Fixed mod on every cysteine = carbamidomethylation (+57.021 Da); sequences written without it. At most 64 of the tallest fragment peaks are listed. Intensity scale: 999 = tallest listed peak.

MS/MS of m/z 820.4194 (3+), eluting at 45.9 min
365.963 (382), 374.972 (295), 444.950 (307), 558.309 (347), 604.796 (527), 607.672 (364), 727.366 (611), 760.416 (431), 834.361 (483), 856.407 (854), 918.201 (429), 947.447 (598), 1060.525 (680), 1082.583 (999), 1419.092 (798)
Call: YPNTGTEALLM[+15.9949]GILIEGTSFTSK
Reliability: 90%
Modified residues: oxidation on M11
Calculated mass: 2458.2301 Da
Precursor error: +2.5 ppm
Share of listed intensity explained: 52%
Backbone bonds with an ion: 6 of 22
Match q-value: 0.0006
Precursor neutral mass: 2458.236 Da
Residues whose order the peaks leave open: Y1-A8, M11-I13, G17-K23
Identified fragments: 727.366 = y7 | 834.361 = b8 | 856.407 = y8 | 947.447 = b9 | 1060.525 = b10 | 1082.583 = y10

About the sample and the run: The sample under study is from Arabidopsis thaliana. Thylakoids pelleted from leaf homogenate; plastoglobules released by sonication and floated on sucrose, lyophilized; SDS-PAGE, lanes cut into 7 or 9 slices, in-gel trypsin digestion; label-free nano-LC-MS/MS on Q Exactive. Experimental condition: strain: Col-0; time: 2.5 weeks growth; medium: soil, 16 hour photoperiod. The protease here was trypsin. Run on Q Exactive.